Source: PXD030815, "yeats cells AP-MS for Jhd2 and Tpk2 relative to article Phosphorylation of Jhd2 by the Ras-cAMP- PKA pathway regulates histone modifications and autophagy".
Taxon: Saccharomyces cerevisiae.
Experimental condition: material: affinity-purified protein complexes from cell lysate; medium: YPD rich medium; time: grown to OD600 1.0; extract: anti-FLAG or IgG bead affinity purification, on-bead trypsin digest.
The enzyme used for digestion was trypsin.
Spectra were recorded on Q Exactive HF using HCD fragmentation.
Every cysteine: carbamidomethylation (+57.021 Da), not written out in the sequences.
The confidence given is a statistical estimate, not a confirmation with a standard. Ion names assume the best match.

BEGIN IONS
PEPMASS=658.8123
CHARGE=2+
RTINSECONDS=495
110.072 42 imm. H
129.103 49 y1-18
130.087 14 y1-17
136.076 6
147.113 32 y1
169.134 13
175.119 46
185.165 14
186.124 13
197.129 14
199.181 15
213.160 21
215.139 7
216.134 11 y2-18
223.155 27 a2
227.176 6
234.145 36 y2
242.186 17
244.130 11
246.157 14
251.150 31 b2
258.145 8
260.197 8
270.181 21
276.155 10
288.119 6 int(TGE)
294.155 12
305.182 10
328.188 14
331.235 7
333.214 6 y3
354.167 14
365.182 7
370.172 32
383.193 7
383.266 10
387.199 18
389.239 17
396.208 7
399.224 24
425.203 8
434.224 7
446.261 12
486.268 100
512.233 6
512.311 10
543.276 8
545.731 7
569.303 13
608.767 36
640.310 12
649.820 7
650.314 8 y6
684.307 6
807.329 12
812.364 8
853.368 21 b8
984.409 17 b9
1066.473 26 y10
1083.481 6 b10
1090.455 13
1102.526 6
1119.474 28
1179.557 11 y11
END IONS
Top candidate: HLDEATGEMVSK
Conf.: almost certain
PTMs: none | Formula: C54H89N15O21S | Calculated monoisotopic mass: 1315.6078 Da | Precursor error: +1.7 ppm | Matched intensity: 32%